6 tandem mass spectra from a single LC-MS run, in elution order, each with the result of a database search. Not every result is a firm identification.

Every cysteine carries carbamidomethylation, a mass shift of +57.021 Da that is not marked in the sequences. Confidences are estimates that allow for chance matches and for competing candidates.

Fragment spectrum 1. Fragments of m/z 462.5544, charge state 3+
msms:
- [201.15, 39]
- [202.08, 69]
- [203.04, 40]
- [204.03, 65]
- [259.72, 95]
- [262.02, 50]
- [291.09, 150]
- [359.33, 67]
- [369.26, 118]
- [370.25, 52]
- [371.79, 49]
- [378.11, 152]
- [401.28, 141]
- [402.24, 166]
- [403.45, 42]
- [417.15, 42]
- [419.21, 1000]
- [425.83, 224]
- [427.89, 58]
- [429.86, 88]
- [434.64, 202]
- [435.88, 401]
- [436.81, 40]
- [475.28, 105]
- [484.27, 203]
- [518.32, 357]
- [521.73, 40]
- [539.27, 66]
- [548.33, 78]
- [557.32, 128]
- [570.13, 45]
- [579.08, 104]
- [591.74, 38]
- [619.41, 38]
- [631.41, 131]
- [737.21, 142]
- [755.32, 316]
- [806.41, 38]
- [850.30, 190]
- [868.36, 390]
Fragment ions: 204.03 is y2 | 291.09 is y3 | 419.21 is y4 | 518.32 is y5 | 259.72 is y5 2+ | 631.41 is y6 | 435.88 is y8 2+ | 579.08 is y11 2+ | 755.32 is b7 | 378.11 is b7 2+ | 868.36 is b8 | 434.64 is b8 2+ | 548.33 is b10 2+ | 591.74 is b11 2+ | 402.24 is y4-NH3 | 737.21 is b7-H2O | 369.26 is b7-H2O 2+ | 850.30 is b8-H2O | 425.83 is b8-H2O 2+ | 475.28 is b9-H2O 2+ | 539.27 is b10-H2O 2+ | 401.28 is b4 or y4-H2O | 484.27 is b9 2+ or y9-H2O 2+
Call: EVATNSELVQSGK with an aluminium ion in place of three protons (+23.958 Da) (unlocalised) (90%)
Neutral mass: 1384.641 Da

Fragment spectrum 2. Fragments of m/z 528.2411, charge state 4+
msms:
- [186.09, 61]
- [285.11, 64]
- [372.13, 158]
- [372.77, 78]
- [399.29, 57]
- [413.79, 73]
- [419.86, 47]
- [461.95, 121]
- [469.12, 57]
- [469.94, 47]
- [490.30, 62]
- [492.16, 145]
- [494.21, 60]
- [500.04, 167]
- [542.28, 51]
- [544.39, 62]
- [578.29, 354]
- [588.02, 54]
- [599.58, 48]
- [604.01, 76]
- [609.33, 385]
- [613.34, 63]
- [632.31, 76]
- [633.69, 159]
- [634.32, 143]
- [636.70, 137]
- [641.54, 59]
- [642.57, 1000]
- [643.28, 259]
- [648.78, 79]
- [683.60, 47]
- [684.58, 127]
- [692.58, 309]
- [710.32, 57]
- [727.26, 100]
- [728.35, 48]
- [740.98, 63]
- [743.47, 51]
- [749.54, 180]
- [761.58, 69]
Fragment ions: 490.30 is y4 | 743.47 is y7 | 372.13 is y7 2+ | 578.29 is y11 2+ | 642.57 is y12 2+ | 692.58 is y13 2+ | 749.54 is y14 2+ | 186.09 is b2 | 285.11 is b3 | 399.29 is b5 | 727.26 is b8 | 648.78 is b13 2+ | 684.58 is b14 2+ | 633.69 is y12-H2O 2+ | 710.32 is b8-NH3 | 728.35 is b8 isotope
Call: GQVGGDVNVEMDAAPGVDLSR + an aluminium ion in place of three protons (+23.958 Da) (site open) (40%)
Neutral mass: 2108.935 Da

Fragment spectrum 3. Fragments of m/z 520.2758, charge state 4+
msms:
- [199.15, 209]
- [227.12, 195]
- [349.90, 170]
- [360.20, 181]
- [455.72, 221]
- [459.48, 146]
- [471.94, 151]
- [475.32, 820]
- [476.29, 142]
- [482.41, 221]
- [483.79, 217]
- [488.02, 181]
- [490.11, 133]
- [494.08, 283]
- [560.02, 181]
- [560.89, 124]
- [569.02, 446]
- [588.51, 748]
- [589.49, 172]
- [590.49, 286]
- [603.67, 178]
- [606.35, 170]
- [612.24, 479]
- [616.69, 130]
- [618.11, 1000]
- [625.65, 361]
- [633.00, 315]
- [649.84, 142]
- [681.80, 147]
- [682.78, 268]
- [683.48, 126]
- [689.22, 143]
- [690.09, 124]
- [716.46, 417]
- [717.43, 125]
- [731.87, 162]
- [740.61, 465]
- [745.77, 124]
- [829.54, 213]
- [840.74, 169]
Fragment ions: none made
Call: unassigned
Neutral mass: 2077.074 Da

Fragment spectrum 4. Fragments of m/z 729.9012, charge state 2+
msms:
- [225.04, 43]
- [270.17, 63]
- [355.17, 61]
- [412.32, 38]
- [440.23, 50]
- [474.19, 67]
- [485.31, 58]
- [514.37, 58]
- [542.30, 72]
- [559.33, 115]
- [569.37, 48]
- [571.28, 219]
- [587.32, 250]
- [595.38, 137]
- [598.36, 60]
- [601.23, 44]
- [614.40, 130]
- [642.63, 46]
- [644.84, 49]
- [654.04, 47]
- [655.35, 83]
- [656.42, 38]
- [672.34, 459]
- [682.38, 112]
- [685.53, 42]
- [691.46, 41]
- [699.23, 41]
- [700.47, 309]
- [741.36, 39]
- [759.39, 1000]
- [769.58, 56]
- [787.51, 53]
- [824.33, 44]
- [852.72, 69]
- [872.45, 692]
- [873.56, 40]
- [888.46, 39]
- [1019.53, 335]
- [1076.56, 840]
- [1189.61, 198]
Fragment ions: 514.37 is y5 | 571.28 is y6 | 672.34 is y7 | 759.39 is y8 | 872.45 is y9 | 1019.53 is y10 | 1076.56 is y11 | 1189.61 is y12 | 595.38 is y12 2+ | 644.84 is y13 2+ | 270.17 is b3 | 440.23 is b5 | 587.32 is b6 | 700.47 is b7 | 787.51 is b8 | 888.46 is b9 | 655.35 is y7-NH3 | 741.36 is y8-H2O | 569.37 is b6-H2O | 682.38 is b7-H2O | 769.58 is b8-H2O | 412.32 is a5 | 559.33 is a6 | 656.42 is y7-NH3 isotope | 873.56 is y9 isotope
Call: LGVLGFLSTGD[-18.0106]QAAK (80%)
Neutral mass: 1457.788 Da

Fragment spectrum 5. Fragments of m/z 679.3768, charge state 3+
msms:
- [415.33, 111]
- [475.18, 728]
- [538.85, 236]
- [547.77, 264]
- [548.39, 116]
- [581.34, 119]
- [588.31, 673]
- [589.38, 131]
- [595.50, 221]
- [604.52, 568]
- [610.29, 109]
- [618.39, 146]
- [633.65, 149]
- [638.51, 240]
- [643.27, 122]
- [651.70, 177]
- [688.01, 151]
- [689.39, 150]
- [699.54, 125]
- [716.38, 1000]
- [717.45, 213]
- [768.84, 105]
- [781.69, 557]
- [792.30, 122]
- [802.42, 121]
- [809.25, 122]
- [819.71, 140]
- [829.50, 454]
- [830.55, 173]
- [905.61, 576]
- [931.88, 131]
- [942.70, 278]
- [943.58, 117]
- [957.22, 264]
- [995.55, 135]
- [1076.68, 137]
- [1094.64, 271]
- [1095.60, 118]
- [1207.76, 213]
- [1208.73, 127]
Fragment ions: 475.18 is y4 | 588.31 is y5 | 716.38 is y6 | 829.50 is y7 | 415.33 is y7 2+ | 942.70 is y8 | 768.84 is y14 2+ | 819.71 is y15 2+ | 905.61 is y17 2+ | 995.55 is b10 | 1094.64 is b11 | 547.77 is b11 2+ | 1207.76 is b12 | 604.52 is b12 2+ | 781.69 is b15 2+ | 931.88 is b18 2+ | 581.34 is b6-H2O | 538.85 is b11-H2O 2+ | 595.50 is b12-H2O 2+ | 589.38 is y5 isotope | 717.45 is y6 isotope | 830.55 is y7 isotope | 943.58 is y8 isotope | 1095.60 is b11 isotope | 1208.73 is b12 isotope
Call: ILTATVD[-18.0106]NANVLLQIDNAR (65%); or ILTAT[-18.0106]VDNANVLLQIDNAR (15%); or ILT[-18.0106]ATVDNANVLLQIDNAR (10%)
Protein: Keratin, type I cytoskeletal 14 (KRT14, P02533) | Neutral mass: 2035.109 Da

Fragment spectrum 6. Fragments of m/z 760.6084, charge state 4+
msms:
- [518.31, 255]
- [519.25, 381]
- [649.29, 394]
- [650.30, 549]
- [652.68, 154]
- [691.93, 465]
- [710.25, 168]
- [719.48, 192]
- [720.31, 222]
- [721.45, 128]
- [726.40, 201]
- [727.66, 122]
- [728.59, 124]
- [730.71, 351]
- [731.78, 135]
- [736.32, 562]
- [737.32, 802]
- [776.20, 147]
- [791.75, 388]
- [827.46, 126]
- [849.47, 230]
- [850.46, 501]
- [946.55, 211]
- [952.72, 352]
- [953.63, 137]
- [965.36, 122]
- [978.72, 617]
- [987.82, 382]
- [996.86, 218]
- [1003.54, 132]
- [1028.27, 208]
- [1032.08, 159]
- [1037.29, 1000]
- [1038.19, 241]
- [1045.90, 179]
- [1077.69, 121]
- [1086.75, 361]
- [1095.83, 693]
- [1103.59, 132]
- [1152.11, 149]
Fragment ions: 519.25 is y4 | 650.30 is y5 | 737.32 is y6 | 850.46 is y7 | 996.86 is b18 2+ | 1045.90 is b19 2+ | 1095.83 is b20 2+ | 1152.11 is b21 2+ | 1086.75 is b20-H2O 2+ | 720.31 is y6-NH3 or y13 2+ | 776.20 is b7 or y14 2+ | 952.72 is y25 3+ or b17 2+
Call: ALYDAELSQMQTHISDTSVVLSMDNN[+0.9840]R (40%); or ALYDAELSQMQTHISDTSVVLSMDN[+0.9840]NR (30%); or ALYDAELSQMQTHISDTSVVLSMDNNR at M+1 (10%)
Neutral mass: 3038.404 Da

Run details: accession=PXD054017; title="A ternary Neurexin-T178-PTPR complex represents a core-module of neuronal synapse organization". The study's record names Mus musculus and Rattus norvegicus. The sample: material: brain membrane fraction; genotype: HA-NLGN1 knock-in; treatment: affinity purification with anti-HA-NLGN1; method: Orbitrap Elite, CID top10. Digestion of the proteins employed trypsin. Fragment tolerance: 0.5 m/z.